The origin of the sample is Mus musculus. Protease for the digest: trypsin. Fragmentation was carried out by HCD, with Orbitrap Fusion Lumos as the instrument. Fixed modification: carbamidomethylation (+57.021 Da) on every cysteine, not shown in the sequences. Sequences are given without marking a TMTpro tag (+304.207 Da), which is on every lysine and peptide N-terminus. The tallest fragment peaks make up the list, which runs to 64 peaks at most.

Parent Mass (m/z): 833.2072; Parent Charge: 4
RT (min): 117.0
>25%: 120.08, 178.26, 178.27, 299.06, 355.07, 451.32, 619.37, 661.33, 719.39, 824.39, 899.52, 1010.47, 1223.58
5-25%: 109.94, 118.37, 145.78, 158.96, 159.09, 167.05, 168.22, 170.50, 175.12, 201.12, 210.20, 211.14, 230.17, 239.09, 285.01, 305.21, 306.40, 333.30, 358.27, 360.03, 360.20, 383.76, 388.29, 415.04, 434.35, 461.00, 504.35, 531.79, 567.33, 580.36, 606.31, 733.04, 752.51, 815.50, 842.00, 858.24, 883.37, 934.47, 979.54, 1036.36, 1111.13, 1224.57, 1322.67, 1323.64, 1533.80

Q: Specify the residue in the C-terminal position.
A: It is arginine (R).

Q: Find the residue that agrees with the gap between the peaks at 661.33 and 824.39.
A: That is a gap of 163.06, so it matches tyrosine (Y) (residue mass 163.06).

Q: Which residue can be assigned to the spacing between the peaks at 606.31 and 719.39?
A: The interval measures 113.08 and matches leucine or isoleucine (L/I), residue mass 113.08.

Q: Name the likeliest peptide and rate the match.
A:
- EGDLLFTVAKDPIVNVWYSVNGER, probability 99%

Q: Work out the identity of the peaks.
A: 120.08 is imm. F | 159.09 is imm. W | 175.12 is y1 | 305.21 is cleaved tag | 606.31 is b3 | 619.37 is int AKD | 661.33 is y6 | 719.39 is b4 | 824.39 is y7 | 842.00 is b10++ | 899.52 is b11++ | 979.54 is b6 | 1010.47 is y8 | 1111.13 is b15++ | 1223.58 is y10 | 1322.67 is y11